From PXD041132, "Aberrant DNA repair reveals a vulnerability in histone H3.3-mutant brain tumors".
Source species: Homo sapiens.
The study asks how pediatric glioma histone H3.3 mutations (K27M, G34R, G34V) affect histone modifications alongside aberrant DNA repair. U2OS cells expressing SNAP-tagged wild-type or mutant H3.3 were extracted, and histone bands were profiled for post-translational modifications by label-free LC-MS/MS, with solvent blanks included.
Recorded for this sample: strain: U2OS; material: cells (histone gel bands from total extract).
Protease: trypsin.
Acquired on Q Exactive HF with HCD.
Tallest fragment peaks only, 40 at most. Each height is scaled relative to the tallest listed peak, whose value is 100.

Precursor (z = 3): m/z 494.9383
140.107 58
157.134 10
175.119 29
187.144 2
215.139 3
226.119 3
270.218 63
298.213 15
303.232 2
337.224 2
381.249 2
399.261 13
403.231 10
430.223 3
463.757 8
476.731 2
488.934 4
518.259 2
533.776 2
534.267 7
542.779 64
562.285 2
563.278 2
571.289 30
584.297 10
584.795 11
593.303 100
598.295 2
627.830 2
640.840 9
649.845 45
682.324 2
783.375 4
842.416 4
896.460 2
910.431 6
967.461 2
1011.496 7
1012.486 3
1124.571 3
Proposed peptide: K(prop)LTPQGQRDLDR [high, 85%]
PTMs: propionylation on K1
Molecular formula: C62H107N21O21
Mass error: -1.3 ppm
Matched intensity: 75%
Cleavages seen: 7 of 11
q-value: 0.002
Precursor neutral mass: 1481.793 Da
Order not shown by the fragments: P4-Q5, G6-R8, L10-D11
Annotation:
175.119 y1
403.231 y3
518.259 y4
430.223 y7^2+
542.779 y9^2+
593.303 y10^2+
649.845 y11^2+
298.213 b2
399.261 b3
842.416 y7-NH3
533.776 y9-H2O^2+
534.267 y9-NH3^2+
584.297 y10-H2O^2+
584.795 y10-NH3^2+
640.840 y11-H2O^2+
381.249 b3-H2O
157.134 a1
270.218 a2
488.934 precursor-H2O^3+
187.144 LT-CO internal
215.139 LT internal
226.119 PQ internal
682.324 PQGQRD internal